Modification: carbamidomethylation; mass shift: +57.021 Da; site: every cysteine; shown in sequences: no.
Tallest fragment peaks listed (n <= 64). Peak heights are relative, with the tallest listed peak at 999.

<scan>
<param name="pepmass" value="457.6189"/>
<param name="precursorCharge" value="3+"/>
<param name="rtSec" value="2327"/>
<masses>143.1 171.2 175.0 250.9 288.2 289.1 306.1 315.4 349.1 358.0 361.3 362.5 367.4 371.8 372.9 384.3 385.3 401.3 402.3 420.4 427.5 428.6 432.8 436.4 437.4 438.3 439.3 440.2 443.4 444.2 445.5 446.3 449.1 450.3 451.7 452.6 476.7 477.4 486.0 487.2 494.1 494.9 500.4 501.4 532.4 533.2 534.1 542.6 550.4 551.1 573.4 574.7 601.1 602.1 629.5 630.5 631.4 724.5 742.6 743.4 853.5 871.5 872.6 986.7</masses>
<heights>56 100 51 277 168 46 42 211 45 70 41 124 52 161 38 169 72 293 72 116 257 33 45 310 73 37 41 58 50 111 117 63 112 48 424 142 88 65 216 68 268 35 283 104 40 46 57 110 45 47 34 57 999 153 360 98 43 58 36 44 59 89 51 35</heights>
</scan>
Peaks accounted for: 288.2 y2 +IR | 401.3 y3 +I | 500.4 y4 +V | 250.9 y4²⁺ | 629.5 y5 +E | 420.4 y7²⁺ +PL | 986.7 y8 +F | 494.1 y8²⁺ | 550.4 y9²⁺ +I | 601.1 y10²⁺ +T | 171.2 b2 +AV | 532.4 b5 +TIF | 871.5 b8 +PLE | 436.4 b8²⁺ | 486.0 b9²⁺ +V | 542.6 b10²⁺ +I | 384.3 y3-NH3 | 367.4 b4-H2O | 853.5 b8-H2O | 427.5 b8-H2O²⁺ | 143.1 a2 | 315.4 b6²⁺ or y5²⁺ | 371.8 y6²⁺ or b7²⁺ | 451.7 parent-H2O³⁺ | 402.3 y3 M+1 | 501.4 y4 M+1 | 630.5 y5 M+1 | 872.6 b8 M+1
Suggested sequence: AVTIFPLEVIIR
Reliability: 99%
Other contenders: none
Theoretical neutral mass: 1369.8333 Da
Error: +1.1 ppm
Share of listed intensity explained: 70%
Order not fixed by the main ion series: A1-V2, P6-L7, I11-R12

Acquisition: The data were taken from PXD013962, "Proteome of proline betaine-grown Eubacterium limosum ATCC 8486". The sample comes from Eubacterium limosum. Sample details: strain: ATCC 8486; material: cells; medium: defined medium with 50 mM proline betaine; treatment: growth substrate proline betaine. Digestion protease: trypsin. Spectra were acquired on Orbitrap Fusion. The fragment scans are low resolution (about ±0.5 m/z).